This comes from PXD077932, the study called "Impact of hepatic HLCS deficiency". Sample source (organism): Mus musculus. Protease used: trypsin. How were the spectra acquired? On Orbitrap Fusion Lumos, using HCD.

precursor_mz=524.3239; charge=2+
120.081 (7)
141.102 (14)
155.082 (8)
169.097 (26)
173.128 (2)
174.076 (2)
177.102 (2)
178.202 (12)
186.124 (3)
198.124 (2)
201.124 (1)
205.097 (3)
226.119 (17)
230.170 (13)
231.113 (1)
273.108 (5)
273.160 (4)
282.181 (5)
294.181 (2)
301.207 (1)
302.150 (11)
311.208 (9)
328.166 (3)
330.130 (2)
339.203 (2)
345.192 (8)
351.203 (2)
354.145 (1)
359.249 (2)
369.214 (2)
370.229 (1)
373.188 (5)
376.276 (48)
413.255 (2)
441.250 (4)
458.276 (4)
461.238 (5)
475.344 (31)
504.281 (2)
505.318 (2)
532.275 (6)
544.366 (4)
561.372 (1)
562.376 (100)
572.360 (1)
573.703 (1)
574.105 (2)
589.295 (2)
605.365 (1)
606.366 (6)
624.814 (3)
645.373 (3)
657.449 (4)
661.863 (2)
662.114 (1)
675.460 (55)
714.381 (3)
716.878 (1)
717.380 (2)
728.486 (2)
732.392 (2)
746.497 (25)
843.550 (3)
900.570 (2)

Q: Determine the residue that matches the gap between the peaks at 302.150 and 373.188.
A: A residue mass of 71.037, that of alanine (A), matches the observed gap of 71.038.

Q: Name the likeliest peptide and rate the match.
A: {"FGPALSVK[TMT6plex]": "99%"}

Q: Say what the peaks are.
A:
120.081,imm F
141.102,int(PA-CO)
155.082,int(GP)
169.097,int(PA)
173.128,int(LS-CO)
177.102,a2
201.124,int(LS)
205.097,b2
226.119,int(GPA)
230.170,cleaved tag
282.181,int(PAL)
302.150,b3
339.203,int(GPAL)
345.192,a4
359.249,y1-NH3
369.214,int(PALS)
373.188,b4
376.276,y1
475.344,y2
544.366,y3-H2O
562.376,y3
657.449,y4-H2O
675.460,y4
728.486,y5-H2O
746.497,y5
843.550,y6
900.570,y7

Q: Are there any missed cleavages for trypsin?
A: Count: 0.

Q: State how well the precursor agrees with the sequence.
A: By calculation the m/z is 524.3236, which means an error of +0.5 ppm.

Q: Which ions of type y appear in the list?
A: y1, y2, y3, y4, y5, y6 and y7.

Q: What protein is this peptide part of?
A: Polyadenylate-binding protein 1 (Pabpc1, P29341), residues 214 to 221; it is shared, with other genes numbering 1.